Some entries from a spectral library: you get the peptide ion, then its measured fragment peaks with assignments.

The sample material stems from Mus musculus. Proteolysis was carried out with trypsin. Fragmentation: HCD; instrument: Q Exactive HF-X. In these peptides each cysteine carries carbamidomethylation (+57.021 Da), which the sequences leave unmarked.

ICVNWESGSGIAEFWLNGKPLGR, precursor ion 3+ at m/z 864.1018
120.0812|0.07 <imm F>, 130.0653|0.04, 131.1181|0.31, 133.0432|0.06 <imm C(cam)>, 157.1339|0.05, 159.0917|0.19 <imm W>,
175.1195|0.06 <y1>, 183.1132|0.05, 214.1189|0.06 <int VN>, 232.1120|0.13 <int CV-CO>, 232.1409|0.08 <y2>, 246.1272|0.21 <a2>,
257.0956|0.17, 260.1066|0.10 <int CV>, 273.1346|0.06 <int NW-CO>, 274.1222|1.00 <b2>, 282.1813|0.25, 301.1299|0.11 <int NW>,
303.9239|0.05, 316.1299|0.04 <int WE>, 373.1909|0.23 <b3>, 374.1494|0.16 <int CVN>, 430.1724|0.07 <int NWE>, 442.2774|0.69 <y4>,
487.2342|0.12 <b4>, 560.2269|0.07 <int CVNW>, 570.3730|0.05 <y5>, 627.3952|0.17 <y6>, 628.2873|0.05, 645.3190|0.07 <a5>,
673.3159|0.07 <b5>, 694.3854|0.06 <y12^2>, 741.4373|0.25 <y7>, 779.4304|0.07 <y14^2>, 785.3293|0.04 <b6-NH3>, 822.9484|0.06 <y15^2>,
851.4600|0.15 <y16^2>, 851.9581|0.19 <y16^2 isotope>, 854.5212|0.20 <y8>, 858.4332|0.07 <p-NH3^3>, 858.7614|0.11 <p-NH3^3 isotope>, 892.4783|0.07,
893.4839|0.14, 894.4861|0.16, 894.9740|0.45 <y17^2>, 895.4767|0.55 <y17^2 isotope>, 950.4976|0.10 <y18-H2O^2>, 959.4976|0.38 <y18^2>,
959.9963|0.49 <y18^2 isotope>, 1040.6021|0.18 <y9>, 1044.0265|0.05 <y19-NH3^2>, 1052.5356|0.26 <y19^2>, 1063.5894|0.06, 1064.6021|0.08,
1101.0504|0.08 <y20-NH3^2>, 1109.5616|0.31 <y20^2>, 1110.0580|0.48 <y20^2 isotope>, 1150.5887|0.05 <y21-NH3^2>, 1159.1041|0.23, 1159.5931|0.40,
1187.6733|0.14 <y10>, 1239.6017|0.06, 1316.7162|0.09 <y11>, 1387.7567|0.15 <y12>
Conf.: 0.99